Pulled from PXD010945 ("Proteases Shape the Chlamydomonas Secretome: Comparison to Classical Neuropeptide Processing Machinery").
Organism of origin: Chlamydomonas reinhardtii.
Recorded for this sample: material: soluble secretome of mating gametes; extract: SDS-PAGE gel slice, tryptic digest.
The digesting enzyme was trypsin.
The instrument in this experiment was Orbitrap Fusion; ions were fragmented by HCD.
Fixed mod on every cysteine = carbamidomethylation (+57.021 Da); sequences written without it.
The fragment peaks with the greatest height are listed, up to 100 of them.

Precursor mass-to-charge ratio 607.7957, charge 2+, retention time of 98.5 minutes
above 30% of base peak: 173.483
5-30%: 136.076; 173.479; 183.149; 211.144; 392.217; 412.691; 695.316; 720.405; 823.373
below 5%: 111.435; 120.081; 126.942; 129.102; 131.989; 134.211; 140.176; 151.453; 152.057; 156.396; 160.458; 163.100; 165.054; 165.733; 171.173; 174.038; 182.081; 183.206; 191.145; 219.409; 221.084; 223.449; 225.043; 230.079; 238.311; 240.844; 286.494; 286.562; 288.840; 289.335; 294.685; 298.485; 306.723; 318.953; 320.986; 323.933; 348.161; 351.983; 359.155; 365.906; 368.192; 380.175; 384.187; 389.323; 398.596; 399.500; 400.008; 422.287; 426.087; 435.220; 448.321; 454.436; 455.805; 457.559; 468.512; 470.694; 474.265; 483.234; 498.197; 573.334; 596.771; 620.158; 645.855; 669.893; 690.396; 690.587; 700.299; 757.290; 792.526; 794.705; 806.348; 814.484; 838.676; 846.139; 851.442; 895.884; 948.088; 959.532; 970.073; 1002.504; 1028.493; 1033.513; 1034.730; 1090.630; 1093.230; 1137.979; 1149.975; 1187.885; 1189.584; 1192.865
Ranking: {"APENPWQPLY": "90%"}
PTMs: none; Elemental formula: C58H79N13O16; Calculated monoisotopic mass: 1213.5768 Da; Error: +0.1 ppm; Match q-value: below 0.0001; Source protein: Phytanoyl-CoA dioxygenase (CHLRE_16g673281v5, A8J3C7); Organism: Chlamydomonas reinhardtii; Measured neutral mass: 1213.577 Da
Interpreted peaks:
* 823.373 = b7
* 392.217 = y3
* 136.076 = Y immonium
* 695.316 = b6
* 806.348 = b7-NH3
* 182.081 = y1
* 1033.513 = b9
* 1028.493 = y8-H2O